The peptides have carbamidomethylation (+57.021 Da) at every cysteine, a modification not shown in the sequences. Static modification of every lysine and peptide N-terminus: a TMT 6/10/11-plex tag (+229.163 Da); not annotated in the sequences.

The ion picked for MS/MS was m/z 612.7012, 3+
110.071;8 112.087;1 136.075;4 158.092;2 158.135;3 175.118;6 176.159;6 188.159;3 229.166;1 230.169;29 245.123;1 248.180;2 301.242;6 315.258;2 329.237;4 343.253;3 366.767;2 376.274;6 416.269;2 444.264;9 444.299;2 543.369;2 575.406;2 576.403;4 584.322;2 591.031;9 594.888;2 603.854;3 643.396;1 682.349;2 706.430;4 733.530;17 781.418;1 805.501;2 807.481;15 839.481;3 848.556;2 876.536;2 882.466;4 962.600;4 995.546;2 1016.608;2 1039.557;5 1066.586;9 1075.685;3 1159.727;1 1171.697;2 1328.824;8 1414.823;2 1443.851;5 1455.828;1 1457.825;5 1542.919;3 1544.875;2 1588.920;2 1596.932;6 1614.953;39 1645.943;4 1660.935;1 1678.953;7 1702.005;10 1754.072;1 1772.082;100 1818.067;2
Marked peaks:
230.169,tag ion
301.242,a1
329.237,b1
376.274,y1
416.269,a2
444.264,b2
584.322,b4-CH4SO
594.888,y6++
733.530,y2
848.556,y3
962.600,y4
1039.557,b8-CH4SO
1075.685,y5
1328.824,y8-CH4SO
1443.851,y9-CH4SO
Sequence: VDGM(+15.99)LLNDKK
Probability correct: 0.90
PTMs: oxidation on M4; Formula: C72[13C]12H145N16[15N]3O23S; Calculated mass: 1835.0795 Da; Mass error: +1.2 ppm; Bonds covered: 8 of 9; Source protein: Polyadenylate-binding protein (NEMVEDRAFT_v1g230864, A7SSV8); Taxon: Nematostella vectensis

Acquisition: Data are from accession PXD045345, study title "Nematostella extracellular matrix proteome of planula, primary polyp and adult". Sampled organism(s): Nematostella vectensis. Recorded for this sample: material: decellularized mesoglea (extracellular matrix). Cleaved with trypsin. Acquisition instrument: Q Exactive.